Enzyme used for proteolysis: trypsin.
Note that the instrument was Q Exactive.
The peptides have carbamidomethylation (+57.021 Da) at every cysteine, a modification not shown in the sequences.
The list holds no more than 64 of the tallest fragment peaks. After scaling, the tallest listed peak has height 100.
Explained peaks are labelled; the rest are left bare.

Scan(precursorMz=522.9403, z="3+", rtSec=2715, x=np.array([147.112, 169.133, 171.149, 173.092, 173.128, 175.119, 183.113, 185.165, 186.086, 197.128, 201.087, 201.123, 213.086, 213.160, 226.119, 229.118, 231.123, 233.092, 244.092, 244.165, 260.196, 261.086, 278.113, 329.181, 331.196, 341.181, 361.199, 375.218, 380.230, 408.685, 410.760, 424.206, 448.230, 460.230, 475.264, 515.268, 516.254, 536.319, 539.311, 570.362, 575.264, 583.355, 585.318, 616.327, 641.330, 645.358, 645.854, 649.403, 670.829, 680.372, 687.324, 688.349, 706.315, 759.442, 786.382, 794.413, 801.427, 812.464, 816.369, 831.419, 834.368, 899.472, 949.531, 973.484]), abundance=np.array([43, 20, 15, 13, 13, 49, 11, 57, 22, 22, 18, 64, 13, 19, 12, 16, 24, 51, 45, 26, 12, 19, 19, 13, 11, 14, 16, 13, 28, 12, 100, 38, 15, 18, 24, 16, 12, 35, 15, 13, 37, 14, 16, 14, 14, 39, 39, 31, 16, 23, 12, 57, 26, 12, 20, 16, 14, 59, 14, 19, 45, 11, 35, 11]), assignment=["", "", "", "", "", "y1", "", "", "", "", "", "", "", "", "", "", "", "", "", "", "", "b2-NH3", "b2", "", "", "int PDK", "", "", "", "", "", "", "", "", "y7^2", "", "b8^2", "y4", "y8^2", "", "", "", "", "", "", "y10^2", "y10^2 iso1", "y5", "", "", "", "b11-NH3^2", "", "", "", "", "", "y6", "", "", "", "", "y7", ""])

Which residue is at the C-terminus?
It is arginine (R).

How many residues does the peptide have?
It has 12 residues.

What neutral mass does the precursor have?
1565.799 Da, which is the difference m/z − 1.00728 multiplied by 3.

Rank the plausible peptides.
YNPDKHYIYVVR (prob. 0.99)

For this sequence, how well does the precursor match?
The calculated m/z comes out at 522.9403, for an error of 0.0 ppm.

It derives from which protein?
Phosphatidylinositol 4-phosphate 3-kinase C2 domain-containing subunit alpha (PIK3C2A, O00443), residues 1436 to 1447.